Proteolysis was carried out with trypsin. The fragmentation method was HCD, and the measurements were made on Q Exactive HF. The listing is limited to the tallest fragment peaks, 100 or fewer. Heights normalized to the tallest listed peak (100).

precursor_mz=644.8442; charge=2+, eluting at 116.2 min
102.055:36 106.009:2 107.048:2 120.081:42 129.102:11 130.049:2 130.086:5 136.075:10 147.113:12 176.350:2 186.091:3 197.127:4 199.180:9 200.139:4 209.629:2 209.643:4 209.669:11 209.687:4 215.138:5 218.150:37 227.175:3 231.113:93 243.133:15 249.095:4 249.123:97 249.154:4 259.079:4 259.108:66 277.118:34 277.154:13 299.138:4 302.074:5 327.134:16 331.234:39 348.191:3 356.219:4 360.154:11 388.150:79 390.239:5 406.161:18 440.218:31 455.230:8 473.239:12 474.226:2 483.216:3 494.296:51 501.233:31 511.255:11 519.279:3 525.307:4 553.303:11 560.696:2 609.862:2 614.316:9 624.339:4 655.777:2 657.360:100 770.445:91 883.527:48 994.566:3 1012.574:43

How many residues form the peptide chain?
The peptide has 10 residues.

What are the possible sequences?
EFELLYYLAK
Est. probability: 0.99
Runners-up: none in contention

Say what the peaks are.
y1 147.113 | y2 218.150 | y3 331.234 | y4 494.296 | y5 657.360 | y6 770.445 | y7 883.527 | y8 1012.574 | b2 277.118 | b3 406.161 | y1-H2O 129.102 | y1-NH3 130.086 | y2-H2O 200.139 | y8-H2O 994.566 | b2-H2O 259.108 | b3-H2O 388.150 | b4-H2O 501.233 | b5-H2O 614.316 | a1 102.055 | a2 249.123 | internal LL-CO 199.180 | internal EL-CO 215.138 | internal LL 227.175 | internal EL 243.133 | internal LY 277.154 | internal YY-CO 299.138 | internal YY 327.134 | internal YLA 348.191 | internal ELL 356.219 | internal LLY 390.239 | internal LYY 440.218 | internal YYLA 511.255 | internal ELLY 519.279 | internal LLYY 553.303 | imm F 120.081 | imm Y 136.075